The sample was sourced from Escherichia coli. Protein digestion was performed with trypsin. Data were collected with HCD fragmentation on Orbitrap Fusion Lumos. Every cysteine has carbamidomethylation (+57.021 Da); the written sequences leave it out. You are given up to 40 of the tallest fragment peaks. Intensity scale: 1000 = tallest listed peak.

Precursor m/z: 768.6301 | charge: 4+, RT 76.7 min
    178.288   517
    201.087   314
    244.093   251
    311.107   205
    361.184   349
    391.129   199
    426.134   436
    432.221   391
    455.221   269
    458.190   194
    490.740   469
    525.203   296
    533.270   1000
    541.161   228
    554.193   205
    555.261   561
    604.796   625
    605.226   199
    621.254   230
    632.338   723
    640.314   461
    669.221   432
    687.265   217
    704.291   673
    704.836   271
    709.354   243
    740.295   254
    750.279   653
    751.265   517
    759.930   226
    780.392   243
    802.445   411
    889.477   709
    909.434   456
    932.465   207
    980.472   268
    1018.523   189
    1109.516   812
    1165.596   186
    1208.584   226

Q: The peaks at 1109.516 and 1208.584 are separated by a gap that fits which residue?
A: The gap is 99.068, which matches valine (V), residue mass 99.068.

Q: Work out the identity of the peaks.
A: {"y3": 361.184, "y4": 432.221, "y5": 533.270, "y6": 632.338, "y8": 802.445, "y9": 889.477, "y10": 1018.523, "y11": 1165.596, "y17^2+": 932.465, "b6": 709.354, "b7": 780.392, "b8": 909.434, "b8^2+": 455.221, "b9": 980.472, "b9^2+": 490.740, "b10": 1109.516, "b10^2+": 555.261, "b11": 1208.584, "b11^2+": 604.796, "b12^2+": 640.314, "b13^2+": 704.836, "EA internal": 201.087}

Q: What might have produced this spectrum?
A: HEIISEAEAEVAEIQEQFQ(+0.98)SGLVTAGER [95%]